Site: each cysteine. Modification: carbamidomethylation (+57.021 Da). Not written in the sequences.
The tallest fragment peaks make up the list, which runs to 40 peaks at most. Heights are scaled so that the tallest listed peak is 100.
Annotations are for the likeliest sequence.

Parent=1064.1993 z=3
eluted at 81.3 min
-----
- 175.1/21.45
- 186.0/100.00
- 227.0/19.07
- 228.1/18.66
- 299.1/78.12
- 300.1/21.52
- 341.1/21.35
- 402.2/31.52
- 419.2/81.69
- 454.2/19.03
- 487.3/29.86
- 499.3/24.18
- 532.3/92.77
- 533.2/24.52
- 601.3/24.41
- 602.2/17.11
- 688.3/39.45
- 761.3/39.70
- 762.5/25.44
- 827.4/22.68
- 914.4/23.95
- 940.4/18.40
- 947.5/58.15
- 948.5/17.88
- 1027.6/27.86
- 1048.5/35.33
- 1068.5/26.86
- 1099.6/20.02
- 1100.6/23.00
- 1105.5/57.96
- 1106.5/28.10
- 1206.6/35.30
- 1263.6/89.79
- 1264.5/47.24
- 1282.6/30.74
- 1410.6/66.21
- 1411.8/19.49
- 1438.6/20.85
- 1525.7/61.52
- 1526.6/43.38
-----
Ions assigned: no ion series assigned
Potential peptides: not identified
Neutral mass: 3189.576 Da

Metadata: Cleavage enzyme: trypsin. Fragmentation by HCD. Expect fragment mass errors of up to 0.5 m/z.